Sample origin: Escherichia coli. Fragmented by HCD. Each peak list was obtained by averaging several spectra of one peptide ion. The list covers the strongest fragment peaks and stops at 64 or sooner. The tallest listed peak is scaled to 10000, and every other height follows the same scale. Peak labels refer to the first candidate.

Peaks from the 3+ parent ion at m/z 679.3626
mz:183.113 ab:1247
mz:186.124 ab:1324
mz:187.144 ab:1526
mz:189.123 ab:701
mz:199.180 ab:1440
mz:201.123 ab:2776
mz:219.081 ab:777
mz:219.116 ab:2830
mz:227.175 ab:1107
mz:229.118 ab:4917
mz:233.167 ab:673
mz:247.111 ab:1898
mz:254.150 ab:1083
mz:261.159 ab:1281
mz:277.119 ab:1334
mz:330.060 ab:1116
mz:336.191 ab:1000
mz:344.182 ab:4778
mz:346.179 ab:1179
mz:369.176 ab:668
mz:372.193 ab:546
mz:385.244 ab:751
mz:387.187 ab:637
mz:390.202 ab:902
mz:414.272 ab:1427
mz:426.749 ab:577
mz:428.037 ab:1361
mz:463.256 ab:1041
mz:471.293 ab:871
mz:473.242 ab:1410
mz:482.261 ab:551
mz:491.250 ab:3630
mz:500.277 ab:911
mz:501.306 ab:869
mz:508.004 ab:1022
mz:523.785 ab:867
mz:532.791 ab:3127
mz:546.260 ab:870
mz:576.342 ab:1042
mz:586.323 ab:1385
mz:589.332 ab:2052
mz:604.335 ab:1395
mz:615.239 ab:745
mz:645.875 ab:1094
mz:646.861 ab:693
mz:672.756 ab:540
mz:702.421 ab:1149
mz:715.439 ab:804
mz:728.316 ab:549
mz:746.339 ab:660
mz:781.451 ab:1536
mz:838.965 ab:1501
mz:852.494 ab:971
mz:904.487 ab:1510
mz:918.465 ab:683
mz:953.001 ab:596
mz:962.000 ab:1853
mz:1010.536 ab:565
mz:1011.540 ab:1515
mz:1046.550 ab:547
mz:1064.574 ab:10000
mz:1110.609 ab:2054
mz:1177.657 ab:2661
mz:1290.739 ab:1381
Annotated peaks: 414.27 -> y4 | 501.31 -> y5 | 715.44 -> y7 | 852.49 -> y8 | 426.75 -> y8++ | 1064.57 -> y10 | 532.79 -> y10++ | 1177.66 -> y11 | 589.33 -> y11++ | 1290.74 -> y12 | 645.88 -> y12++ | 702.42 -> y13++ | 781.45 -> y15++ | 838.97 -> y16++ | 904.49 -> y17++ | 962.00 -> y18++ | 229.12 -> b2 | 746.34 -> b7 | 523.79 -> y10-H2O++ | 953.00 -> y18-H2O++ | 615.24 -> b6-H2O | 201.12 -> a2 | 199.18 -> internal-LL-CO | 227.18 -> internal-LL | 385.24 -> internal-GTLL | 387.19 -> internal-DGTL
Interpretation: IDMDGTLLLPDHTISPAVK - 99%
Modifications: none
Chemical formula: C90H150N22O29S
Bonds covered: 12 of 18
From protein: Sugar phosphatase YidA (yidA, P0A8Y5)
Stretches of unproven order: G5-T6, P10-D11, T13-I14, P16-K19